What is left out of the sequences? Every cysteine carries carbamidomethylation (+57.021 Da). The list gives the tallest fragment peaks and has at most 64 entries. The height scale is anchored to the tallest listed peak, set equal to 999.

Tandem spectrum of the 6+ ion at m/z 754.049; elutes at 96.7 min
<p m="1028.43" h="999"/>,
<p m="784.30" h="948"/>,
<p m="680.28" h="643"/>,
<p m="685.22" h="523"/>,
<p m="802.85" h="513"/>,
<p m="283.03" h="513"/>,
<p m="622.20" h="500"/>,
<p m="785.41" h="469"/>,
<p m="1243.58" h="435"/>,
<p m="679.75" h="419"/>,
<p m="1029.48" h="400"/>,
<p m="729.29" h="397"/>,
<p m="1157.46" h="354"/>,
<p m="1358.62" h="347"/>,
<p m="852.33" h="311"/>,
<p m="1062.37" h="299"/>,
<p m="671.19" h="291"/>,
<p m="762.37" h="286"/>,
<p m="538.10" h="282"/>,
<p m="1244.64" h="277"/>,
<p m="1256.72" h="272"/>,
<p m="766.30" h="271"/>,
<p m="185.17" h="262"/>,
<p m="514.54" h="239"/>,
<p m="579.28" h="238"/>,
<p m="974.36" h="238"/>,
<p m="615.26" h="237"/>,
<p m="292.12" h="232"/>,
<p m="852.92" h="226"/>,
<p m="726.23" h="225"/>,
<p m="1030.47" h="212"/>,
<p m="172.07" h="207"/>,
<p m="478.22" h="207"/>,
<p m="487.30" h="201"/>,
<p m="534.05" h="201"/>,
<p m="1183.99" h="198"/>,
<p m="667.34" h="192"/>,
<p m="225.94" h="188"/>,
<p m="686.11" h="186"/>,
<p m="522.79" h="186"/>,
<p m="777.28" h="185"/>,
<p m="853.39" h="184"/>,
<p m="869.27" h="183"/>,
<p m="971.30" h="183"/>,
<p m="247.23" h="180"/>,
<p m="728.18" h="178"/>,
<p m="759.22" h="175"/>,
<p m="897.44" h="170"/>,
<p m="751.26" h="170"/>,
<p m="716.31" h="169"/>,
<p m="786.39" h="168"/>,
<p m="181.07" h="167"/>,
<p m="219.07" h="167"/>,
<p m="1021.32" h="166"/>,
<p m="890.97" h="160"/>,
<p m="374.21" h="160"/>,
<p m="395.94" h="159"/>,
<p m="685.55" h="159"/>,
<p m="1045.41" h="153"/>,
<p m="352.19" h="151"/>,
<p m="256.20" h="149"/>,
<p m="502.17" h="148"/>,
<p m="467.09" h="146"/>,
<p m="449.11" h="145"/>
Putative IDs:
  LHTDAFVPGQPFELQFLVLENEYQVFVN(deam)SKPICQFAHR (confidence 80%)
  LHTDAFVPGQPFELQFLVLENEYQVFVNSKPICQ(deam)FAHR (confidence 10%)
Same sequence; the site is what is uncertain.
Neutral mass: 4518.250 Da
Peak identities, assuming the first: 1028.43 (y8) | 1243.58 (y10) | 622.20 (y10 2+) | 1358.62 (y11) | 680.28 (y11 2+) | 729.29 (y12 2+) | 802.85 (y13 2+) | 852.33 (y14 2+) | 1183.99 (y19 2+) | 352.19 (b3) | 467.09 (b4) | 538.10 (b5) | 685.22 (b6) | 784.30 (b7) | 777.28 (b14 2+) | 449.11 (b4-H2O) | 766.30 (b7-H2O) | 751.26 (precursor-H2O 6+) | 785.41 (b7 iso1) | 1029.48 (y8 iso1) | 1244.64 (y10 iso1)

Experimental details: Digestion was done with trypsin. The data were collected using HCD fragmentation. Fragment m/z values are accurate only to about 0.5.